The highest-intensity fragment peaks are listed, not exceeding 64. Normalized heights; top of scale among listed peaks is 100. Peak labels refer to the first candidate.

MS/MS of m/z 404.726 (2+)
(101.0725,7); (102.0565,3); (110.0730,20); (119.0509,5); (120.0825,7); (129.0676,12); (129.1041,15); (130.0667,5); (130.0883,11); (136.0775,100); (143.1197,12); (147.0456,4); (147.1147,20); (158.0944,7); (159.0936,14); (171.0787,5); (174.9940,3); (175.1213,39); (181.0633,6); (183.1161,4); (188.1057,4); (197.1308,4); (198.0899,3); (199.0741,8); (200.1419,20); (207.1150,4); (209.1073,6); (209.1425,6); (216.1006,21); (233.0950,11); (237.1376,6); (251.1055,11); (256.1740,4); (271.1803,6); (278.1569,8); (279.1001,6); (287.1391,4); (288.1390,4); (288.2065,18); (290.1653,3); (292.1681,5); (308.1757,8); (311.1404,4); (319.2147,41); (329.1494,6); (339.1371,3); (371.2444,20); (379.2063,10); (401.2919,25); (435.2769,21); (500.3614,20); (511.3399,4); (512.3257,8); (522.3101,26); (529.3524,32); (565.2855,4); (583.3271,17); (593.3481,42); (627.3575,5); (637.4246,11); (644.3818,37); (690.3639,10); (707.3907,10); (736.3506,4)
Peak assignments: 175.1213 (y1) | 288.2065 (y2) | 435.2769 (y3) | 522.3101 (y4) | 593.3481 (y5) | 707.3907 (y6) | 216.1006 (b2) | 287.1391 (b3) | 158.0944 (y1-NH3) | 271.1803 (y2-NH3) | 690.3639 (y6-NH3) | 198.0899 (b2-H2O) | 199.0741 (b2-NH3) | 188.1057 (a2) | 120.0825 (immonium F)
Best candidate: TNASFLR, probability 0.99
Mods: none
Calculated mass: 807.4239 Da
Intensity explained: 27%
Backbone bonds with an ion: 6 of 6
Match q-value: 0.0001
Source protein: Orotidine 5'-phosphate decarboxylase (pyrF, A0ABS7V3U5)
Residues: 167-173
Precursor neutral mass: 807.437 Da
Residues the ladder does not order: none

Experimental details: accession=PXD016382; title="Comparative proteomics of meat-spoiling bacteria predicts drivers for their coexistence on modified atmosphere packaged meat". Experimental condition: material: bacterial cells; medium: meat simulation medium; time: exponential growth phase. Protease: trypsin. Fragment spectra were generated by HCD and measured on Q Exactive HF-X.